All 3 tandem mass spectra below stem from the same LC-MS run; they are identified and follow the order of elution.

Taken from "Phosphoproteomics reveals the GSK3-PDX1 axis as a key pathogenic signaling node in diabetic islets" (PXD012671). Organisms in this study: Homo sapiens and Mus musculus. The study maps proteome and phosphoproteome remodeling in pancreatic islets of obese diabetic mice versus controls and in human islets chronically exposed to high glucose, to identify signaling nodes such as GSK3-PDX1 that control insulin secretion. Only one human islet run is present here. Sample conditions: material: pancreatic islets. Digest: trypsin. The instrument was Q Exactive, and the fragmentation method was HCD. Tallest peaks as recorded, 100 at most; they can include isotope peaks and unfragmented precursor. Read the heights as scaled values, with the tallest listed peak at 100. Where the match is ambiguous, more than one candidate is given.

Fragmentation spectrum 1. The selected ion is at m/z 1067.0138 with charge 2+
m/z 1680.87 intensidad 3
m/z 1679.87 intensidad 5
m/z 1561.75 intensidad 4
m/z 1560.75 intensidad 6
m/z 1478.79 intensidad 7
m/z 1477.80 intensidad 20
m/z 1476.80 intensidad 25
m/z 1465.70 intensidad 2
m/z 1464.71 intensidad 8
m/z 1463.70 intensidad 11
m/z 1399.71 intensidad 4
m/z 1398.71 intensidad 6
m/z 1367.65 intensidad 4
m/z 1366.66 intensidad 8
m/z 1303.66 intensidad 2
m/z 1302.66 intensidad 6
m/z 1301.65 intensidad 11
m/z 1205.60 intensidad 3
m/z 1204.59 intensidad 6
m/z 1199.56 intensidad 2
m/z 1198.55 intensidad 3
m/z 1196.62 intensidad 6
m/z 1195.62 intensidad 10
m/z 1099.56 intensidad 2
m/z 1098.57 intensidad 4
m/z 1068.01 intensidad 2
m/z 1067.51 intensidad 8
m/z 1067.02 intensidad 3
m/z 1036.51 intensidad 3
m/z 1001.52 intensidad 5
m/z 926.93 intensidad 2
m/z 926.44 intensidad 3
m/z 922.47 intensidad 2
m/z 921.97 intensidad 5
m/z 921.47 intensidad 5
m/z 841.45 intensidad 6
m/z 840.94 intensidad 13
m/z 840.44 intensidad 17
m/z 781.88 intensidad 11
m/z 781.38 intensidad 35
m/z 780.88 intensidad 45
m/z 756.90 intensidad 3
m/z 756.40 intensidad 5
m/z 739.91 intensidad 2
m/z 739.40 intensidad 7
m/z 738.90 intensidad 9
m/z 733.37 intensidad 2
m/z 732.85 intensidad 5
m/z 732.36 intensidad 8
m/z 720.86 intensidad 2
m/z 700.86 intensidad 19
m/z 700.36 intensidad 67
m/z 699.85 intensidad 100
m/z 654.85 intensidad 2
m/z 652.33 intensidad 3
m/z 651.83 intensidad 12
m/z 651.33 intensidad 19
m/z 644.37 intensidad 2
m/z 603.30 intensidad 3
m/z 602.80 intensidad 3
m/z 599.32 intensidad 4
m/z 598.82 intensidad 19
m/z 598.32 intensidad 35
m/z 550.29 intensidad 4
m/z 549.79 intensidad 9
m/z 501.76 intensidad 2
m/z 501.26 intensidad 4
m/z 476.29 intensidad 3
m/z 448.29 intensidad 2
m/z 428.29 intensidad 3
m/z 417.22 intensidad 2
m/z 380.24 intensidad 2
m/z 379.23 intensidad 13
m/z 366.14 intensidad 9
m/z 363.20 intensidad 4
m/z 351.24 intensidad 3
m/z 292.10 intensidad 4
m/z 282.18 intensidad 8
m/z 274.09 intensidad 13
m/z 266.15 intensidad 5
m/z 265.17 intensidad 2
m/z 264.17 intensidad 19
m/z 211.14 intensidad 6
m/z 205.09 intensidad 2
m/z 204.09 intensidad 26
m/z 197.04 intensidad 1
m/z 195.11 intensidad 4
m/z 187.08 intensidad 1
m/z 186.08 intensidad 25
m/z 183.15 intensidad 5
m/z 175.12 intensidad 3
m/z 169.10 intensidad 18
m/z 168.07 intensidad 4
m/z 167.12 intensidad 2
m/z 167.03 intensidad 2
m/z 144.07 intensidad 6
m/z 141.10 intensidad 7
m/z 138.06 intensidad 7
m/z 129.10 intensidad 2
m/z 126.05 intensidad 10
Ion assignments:
175.12  y1
417.22  y7^2
1001.52  y9
501.26  y9^2
1098.57  y10
549.79  y10^2
1195.62  y11
598.32  y11^2
654.85  y12^2
169.10  b2
282.18  b3
379.23  b4
476.29  b5
644.37  b7
264.17  b3-H2O
141.10  a2
351.24  a4
448.29  a5
138.06  HexNAc fragment oxonium
144.07  HexNAc fragment oxonium
168.07  HexNAc-2H2O oxonium
186.08  HexNAc-H2O oxonium
204.09  HexNAc oxonium
274.09  NeuAc-H2O oxonium
292.10  NeuAc oxonium
366.14  HexHexNAc oxonium
738.90  Y0^2
840.44  Y1^2
1476.80  Y0
1679.87  Y1
1067.02  parent^2
167.12  int(PP-CO)
183.15  int(PL-CO)
195.11  int(PP)
211.14  int(PL)
266.15  int(PPA)
363.20  int(PPPA)
187.08  HexNAc-H2O oxonium+i
205.09  HexNAc oxonium+i
265.17  b3-H2O+i
380.24  b4+i
501.76  y9^2+i
550.29  y10^2+i
598.82  y11^2+i
599.32  y11^2+2i
739.40  Y0^2+i
739.91  Y0^2+2i
840.94  Y1^2+i
841.45  Y1^2+2i
1196.62  y11+i
1477.80  Y0+i
1478.79  Y0+2i
1680.87  Y1+i
ID: APLPPPAPS[+656.2276]QFQAR, probability 90%
Formula: C93H145N21O36
Precursor neutral mass: 2132.013 Da
Residues the ladder does not order: A1-P2, P6-A7, P8-A13

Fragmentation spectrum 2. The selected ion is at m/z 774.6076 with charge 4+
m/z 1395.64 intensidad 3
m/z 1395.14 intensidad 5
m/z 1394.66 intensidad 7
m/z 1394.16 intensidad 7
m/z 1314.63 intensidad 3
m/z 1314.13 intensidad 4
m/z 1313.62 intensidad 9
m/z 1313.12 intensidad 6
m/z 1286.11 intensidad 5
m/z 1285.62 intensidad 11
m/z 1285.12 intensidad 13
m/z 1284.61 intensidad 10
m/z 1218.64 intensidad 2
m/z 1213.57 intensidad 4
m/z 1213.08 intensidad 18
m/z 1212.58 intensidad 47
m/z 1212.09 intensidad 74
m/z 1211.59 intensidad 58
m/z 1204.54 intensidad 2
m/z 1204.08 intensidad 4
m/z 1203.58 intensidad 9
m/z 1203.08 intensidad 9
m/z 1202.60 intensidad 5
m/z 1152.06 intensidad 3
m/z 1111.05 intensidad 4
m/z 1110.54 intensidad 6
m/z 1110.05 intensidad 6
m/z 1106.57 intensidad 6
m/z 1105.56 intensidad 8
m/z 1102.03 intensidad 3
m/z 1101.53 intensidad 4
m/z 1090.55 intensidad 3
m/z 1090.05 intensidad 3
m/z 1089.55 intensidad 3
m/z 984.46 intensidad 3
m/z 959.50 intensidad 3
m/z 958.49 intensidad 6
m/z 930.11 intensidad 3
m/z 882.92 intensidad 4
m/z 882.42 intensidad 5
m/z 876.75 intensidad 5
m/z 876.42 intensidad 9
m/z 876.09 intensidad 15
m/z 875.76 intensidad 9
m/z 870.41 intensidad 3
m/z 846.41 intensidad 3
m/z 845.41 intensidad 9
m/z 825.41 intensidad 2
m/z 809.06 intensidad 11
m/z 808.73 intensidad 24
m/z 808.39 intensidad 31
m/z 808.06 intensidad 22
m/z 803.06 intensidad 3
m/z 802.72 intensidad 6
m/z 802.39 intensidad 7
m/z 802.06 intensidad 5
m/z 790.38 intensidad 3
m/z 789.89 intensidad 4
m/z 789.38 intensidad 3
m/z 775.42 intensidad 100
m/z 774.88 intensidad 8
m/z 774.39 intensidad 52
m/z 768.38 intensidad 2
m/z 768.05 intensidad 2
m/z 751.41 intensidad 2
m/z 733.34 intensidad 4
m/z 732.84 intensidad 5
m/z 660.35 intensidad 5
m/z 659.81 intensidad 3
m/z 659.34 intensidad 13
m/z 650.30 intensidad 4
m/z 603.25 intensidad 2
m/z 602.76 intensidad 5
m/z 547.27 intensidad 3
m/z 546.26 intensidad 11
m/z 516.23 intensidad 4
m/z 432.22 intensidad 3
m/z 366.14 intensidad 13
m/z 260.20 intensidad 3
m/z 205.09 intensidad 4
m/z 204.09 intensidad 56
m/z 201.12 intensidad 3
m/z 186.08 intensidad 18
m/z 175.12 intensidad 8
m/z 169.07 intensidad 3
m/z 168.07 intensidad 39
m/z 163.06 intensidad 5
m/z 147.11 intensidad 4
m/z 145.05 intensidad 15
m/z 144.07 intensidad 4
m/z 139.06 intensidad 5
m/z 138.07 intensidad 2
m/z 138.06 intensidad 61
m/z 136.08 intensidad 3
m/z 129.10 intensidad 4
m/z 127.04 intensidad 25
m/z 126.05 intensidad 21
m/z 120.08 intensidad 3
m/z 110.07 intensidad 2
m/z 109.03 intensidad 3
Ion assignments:
175.12  y1
432.22  y3
546.26  y4
659.34  y5
845.41  y7
958.49  y8
1105.56  y9
1218.64  y10
138.06  HexNAc fragment oxonium
144.07  HexNAc fragment oxonium
168.07  HexNAc-2H2O oxonium
186.08  HexNAc-H2O oxonium
204.09  HexNAc oxonium
366.14  HexHexNAc oxonium
808.06  Y1^3
875.76  Y2^3
1110.05  Y0^2
1211.59  Y1^2
1284.61  Y1+Fuc^2
1313.12  Y2^2
1394.16  Y3^2
201.12  int(SI)
110.07  H immonium
120.08  F immonium
136.08  Y immonium
139.06  HexNAc fragment oxonium+i
169.07  HexNAc-2H2O oxonium+i
205.09  HexNAc oxonium+i
547.27  y4+i
660.35  y5+i
808.39  Y1^3+i
808.73  Y1^3+2i
809.06  Y1^3+3i
846.41  y7+i
876.09  Y2^3+i
876.42  Y2^3+2i
876.75  Y2^3+3i
959.50  y8+i
1106.57  y9+i
1110.54  Y0^2+i
1111.05  Y0^2+2i
1212.09  Y1^2+i
1212.58  Y1^2+2i
1213.08  Y1^2+3i
1285.12  Y1+Fuc^2+i
1285.62  Y1+Fuc^2+2i
1286.11  Y1+Fuc^2+3i
1313.62  Y2^2+i
1314.13  Y2^2+2i
1314.63  Y2^2+3i
1394.66  Y3^2+i
ID: EDVYRN[+876.3223]HSIFLADINQER, probability 90%
Formula: C130H203N31O56
Precursor neutral mass: 3094.401 Da
Residues the ladder does not order: E1-S8, A12-D13, Q16-E17

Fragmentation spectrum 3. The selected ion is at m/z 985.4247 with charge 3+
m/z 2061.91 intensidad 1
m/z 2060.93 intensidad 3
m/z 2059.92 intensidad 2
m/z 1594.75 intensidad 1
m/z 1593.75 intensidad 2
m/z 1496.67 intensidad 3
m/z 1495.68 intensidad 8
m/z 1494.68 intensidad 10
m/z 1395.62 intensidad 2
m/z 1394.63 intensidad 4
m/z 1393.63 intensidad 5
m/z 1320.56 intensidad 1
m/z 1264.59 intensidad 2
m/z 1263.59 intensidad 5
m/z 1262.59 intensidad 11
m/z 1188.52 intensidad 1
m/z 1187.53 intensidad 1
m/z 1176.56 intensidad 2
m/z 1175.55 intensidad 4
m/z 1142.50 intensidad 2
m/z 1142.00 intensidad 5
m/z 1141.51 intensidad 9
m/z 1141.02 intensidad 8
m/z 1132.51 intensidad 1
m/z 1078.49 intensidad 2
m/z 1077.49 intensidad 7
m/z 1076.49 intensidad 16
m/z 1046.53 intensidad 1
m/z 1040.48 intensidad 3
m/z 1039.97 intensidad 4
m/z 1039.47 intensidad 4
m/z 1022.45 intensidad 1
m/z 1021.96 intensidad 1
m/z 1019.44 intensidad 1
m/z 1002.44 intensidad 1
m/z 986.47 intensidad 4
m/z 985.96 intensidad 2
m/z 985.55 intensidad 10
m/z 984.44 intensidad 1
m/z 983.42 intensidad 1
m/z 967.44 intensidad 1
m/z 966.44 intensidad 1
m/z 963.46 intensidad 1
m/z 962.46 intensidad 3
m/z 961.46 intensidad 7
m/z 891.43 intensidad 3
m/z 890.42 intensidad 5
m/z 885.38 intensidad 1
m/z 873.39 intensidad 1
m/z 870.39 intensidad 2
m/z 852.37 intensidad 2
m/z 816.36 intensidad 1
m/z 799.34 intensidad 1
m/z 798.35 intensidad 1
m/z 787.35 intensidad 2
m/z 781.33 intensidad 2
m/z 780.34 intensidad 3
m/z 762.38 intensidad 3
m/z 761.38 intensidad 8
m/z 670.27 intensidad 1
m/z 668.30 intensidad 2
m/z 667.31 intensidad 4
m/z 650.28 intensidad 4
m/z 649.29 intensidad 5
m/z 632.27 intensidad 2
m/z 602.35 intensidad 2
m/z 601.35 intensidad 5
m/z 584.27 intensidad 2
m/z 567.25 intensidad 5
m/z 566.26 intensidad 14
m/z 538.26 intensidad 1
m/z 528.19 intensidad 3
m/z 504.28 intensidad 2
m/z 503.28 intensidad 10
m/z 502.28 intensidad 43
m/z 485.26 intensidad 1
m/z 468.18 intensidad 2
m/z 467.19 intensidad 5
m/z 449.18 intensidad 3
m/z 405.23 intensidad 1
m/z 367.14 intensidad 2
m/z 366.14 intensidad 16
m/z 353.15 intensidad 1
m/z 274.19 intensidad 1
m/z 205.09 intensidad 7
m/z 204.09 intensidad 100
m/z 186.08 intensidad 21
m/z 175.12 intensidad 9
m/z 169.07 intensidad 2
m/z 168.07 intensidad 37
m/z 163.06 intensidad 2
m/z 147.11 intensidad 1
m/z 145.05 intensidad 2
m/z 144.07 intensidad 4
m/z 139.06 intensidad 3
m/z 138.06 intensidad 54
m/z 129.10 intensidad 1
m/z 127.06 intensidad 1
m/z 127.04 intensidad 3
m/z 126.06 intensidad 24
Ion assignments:
175.12  y1
274.19  y2
405.23  y3
502.28  y4
601.35  y5
761.38  y6
890.42  y7
961.46  y8
1076.49  y9
1175.55  y10
1262.59  y11
1393.63  y12
1494.68  y13
1593.75  y14
584.27  b6
816.36  b8
1188.52  b12
485.26  y4-NH3
873.39  y7-NH3
966.44  y18-NH3^2
353.15  b4-H2O
467.19  b5-H2O
566.26  b6-H2O
667.31  b7-H2O
798.35  b8-H2O
799.34  b8-NH3
885.38  b9-H2O
138.06  HexNAc fragment oxonium
144.07  HexNAc fragment oxonium
168.07  HexNAc-2H2O oxonium
186.08  HexNAc-H2O oxonium
204.09  HexNAc oxonium
366.14  HexHexNAc oxonium
528.19  Hex2HexNAc oxonium
1039.47  Y0^2
1141.02  Y1^2
139.06  HexNAc fragment oxonium+i
169.07  HexNAc-2H2O oxonium+i
205.09  HexNAc oxonium+i
367.14  HexHexNAc oxonium+i
503.28  y4+i
602.35  y5+i
762.38  y6+i
891.43  y7+i
962.46  y8+i
963.46  y8+2i
1039.97  Y0^2+i
1040.48  Y0^2+2i
1077.49  y9+i
1078.49  y9+2i
1176.56  y10+i
1263.59  y11+i
1264.59  y11+2i
1394.63  y12+i
1495.68  y13+i
1496.67  y13+2i
1594.75  y14+i
ID: EPGSNVTMSVDAEC[+57.0215]VPMVR plus an N-glycan near 876 Da; its composition is open, probability 90%
Precursor neutral mass: 2953.252 Da